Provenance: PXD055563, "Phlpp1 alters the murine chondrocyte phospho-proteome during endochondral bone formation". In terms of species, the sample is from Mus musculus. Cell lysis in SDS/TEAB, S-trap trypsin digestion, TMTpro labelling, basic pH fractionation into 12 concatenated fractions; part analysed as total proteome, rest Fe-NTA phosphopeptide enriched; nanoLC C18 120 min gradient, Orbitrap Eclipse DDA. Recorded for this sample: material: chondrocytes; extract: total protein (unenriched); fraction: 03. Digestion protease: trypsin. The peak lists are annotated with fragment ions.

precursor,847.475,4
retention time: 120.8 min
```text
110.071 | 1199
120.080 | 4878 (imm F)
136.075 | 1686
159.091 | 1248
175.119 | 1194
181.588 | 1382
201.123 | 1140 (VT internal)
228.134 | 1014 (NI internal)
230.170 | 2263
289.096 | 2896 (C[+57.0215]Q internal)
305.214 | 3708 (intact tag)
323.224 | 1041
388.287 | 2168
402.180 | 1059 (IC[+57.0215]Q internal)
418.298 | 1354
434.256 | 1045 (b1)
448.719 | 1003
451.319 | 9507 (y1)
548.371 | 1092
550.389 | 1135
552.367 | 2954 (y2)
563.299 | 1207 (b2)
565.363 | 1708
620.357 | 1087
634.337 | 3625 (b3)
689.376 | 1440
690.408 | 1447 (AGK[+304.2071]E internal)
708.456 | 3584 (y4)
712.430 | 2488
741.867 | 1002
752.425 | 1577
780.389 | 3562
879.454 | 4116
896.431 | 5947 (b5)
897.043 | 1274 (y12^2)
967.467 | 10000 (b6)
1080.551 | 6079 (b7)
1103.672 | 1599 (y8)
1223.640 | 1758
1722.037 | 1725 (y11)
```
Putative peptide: [+304.2071]-EEAFDAIC[+57.0215]QLIAGK[+304.2071]EPANIGVTK[+304.2071], high
Mods: a TMTpro tag on the N-terminus, carbamidomethylation on C8, a TMTpro tag on K14 and a TMTpro tag on K23; Explained intensity: 65%; Cleavages seen: 12 of 22; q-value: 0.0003; Source protein: Tubulin polymerization-promoting protein family member 3 (Tppp3, Q9CRB6); Location: 93-115; Taxon: Mus musculus; Observed mass: 3385.871 Da; Residues whose order the peaks leave open: F4-D5, C8-I11, G13-E15, P16-I19, G20-V21
Another precursor seems to contribute: [+304.2071]-TDVC[+57.0215]VFAAQEDLETM[+15.9949]QAFAQVFNK[+304.2071]/4 at m/z 847.43, with 565.363 y2; 620.357 b3; 712.430 y3; 780.389 b4; 879.454 b5